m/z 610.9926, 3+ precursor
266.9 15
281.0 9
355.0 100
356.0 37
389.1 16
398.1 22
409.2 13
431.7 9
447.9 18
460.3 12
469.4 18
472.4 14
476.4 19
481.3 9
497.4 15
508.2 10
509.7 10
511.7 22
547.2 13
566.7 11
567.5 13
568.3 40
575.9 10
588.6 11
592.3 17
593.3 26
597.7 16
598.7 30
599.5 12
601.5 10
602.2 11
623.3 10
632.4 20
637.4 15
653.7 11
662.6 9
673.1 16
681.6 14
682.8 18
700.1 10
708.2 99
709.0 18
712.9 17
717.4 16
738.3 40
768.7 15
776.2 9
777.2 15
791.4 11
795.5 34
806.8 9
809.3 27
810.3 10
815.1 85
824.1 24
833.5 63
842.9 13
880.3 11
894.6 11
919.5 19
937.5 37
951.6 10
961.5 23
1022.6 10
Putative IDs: {"LAGGVAVINVGAATETEMK": 0.99}
Formula: C78H135N21O27S; Intensity explained: 40%; Cleavages seen: 12 of 18; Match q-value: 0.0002; Neutral mass: 1829.956 Da; Residues whose order the peaks leave open: L1-A2, G3-V5, A6-V7, N9-V10, E17-M18
Peak labels: [(447.9, "b(10)++"), (469.4, "y(9)++ or b(6)+"), (476.4, "b(11)++"), (508.2, "y(4)+"), (511.7, "b(12)++"), (568.3, "b(7)+"), (575.9, "y(11)++"), (632.4, "y(12)++"), (637.4, "y(5)+"), (662.6, "b(15)++"), (712.9, "b(16)++"), (717.4, "y(14)++"), (738.3, "y(6)+"), (791.4, "y(7)-H2O+"), (795.5, "b(9)+ or y(16)++"), (809.3, "y(7)+"), (810.3, "y(7)+ M+1"), (815.1, "y(17)-H2O++"), (824.1, "y(17)++"), (842.9, "b(18)++"), (880.3, "y(8)+"), (894.6, "b(10)+"), (937.5, "y(9)+"), (951.6, "b(11)+"), (1022.6, "b(12)+")]

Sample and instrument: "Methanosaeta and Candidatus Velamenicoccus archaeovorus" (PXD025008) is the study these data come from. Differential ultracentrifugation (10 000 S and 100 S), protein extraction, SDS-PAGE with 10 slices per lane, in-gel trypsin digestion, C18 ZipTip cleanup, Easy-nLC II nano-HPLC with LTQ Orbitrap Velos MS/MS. Sample details: run type: fraction series; organism: Methanosaeta and Candidatus Velamenicoccus archaeovorus (enrichment culture); material: cells; medium: methanogenic medium with limonene as carbon source; extract: 10 000 S pellet (10kS cells); fraction: gel slice 04. Peptides were generated by digestion with trypsin. How were the spectra acquired? On LTQ Orbitrap Velos, using CID. MS2 resolution: low (0.5 m/z tolerance).